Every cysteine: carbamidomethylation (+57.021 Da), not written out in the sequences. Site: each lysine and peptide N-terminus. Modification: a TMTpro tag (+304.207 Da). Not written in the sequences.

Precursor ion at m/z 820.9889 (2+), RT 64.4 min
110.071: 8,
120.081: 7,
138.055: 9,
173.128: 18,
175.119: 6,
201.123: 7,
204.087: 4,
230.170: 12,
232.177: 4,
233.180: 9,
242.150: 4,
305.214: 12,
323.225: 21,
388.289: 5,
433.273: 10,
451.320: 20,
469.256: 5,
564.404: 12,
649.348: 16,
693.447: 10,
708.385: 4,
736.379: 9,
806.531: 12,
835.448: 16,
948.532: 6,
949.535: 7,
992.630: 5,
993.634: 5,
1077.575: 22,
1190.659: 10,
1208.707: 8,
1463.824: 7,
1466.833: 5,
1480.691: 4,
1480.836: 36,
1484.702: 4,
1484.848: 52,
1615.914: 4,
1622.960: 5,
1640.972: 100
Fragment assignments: 451.320 y(1)+, 564.404 y(2)+, 693.447 y(3)+, 806.531 y(4)+, 992.630 y(6)+, 1208.707 y(8)+, 433.273 b(1)+, 649.348 b(3)+, 736.379 b(4)+, 835.448 b(5)+, 948.532 b(6)+, 1077.575 b(7)+, 1190.659 b(8)+, 708.385 a(4)+, 1640.972 precursor+, 305.214 cleaved tag, 949.535 b(6)+ 13C, 993.634 y(6)+ 13C
Suggested sequence: QTDSVLELK - 99%
Modifications: only the fixed ones
Backbone bonds with an ion: 7 of 8
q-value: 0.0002
Measured neutral mass: 1639.963 Da
Stretches of unproven order: T2-D3

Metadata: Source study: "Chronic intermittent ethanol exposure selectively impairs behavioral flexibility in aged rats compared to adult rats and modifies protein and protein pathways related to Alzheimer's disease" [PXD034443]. The sample analysed here came from Rattus norvegicus. Conditions of this sample: material: hippocampus; time: aged (70 weeks old at start); tmt mix: ethanol gavage and water gavage rats; fraction: 24. Proteins were subjected to digestion with trypsin. Instrument of acquisition: Q Exactive HF.